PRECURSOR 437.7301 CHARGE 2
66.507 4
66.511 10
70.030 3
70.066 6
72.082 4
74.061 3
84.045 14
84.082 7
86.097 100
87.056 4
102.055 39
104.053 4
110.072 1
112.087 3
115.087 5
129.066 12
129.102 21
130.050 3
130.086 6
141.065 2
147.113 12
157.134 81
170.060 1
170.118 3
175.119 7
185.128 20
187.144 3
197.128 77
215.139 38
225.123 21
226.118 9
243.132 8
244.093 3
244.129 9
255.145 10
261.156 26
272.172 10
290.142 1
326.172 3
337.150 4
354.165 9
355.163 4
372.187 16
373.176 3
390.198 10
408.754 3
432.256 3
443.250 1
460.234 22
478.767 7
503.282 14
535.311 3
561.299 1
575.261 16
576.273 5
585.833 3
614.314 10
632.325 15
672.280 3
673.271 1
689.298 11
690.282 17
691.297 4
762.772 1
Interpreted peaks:
m/z 147.113: y1 +K
m/z 261.156: y2 +N
m/z 390.198: y3 +E
m/z 503.282: y4 +L
m/z 632.325: y5 +E
m/z 243.132: b2 +EI
m/z 129.102: y1-H2O
m/z 130.086: y1-NH3
m/z 244.129: y2-NH3
m/z 372.187: y3-H2O
m/z 225.123: b2-H2O
m/z 354.165: b3-H2O
m/z 102.055: a1
m/z 215.139: a2
m/z 244.093: internal-EN
m/z 84.045: immonium E-H2O
m/z 84.082: immonium K-NH3
m/z 86.097: immonium L/I
m/z 87.056: immonium N
Proposed peptides:
- EIELENK: 99%
Modifications: none | Theoretical neutral mass: 873.4444 Da | Mass error: +1.5 ppm | Explained intensity: 48% | Backbone bonds with an ion: 5 of 6 | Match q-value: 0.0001 | Order taken from the database: E1-I2

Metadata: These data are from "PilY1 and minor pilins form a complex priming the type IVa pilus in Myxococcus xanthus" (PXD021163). Taxon: Myxococcus xanthus DK 1622. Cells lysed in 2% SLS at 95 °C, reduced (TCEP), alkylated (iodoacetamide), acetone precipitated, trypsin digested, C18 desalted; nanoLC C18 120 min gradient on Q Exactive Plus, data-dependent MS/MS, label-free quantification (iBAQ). Experimental condition: strain: DK1622 derivative. The digest was prepared with trypsin.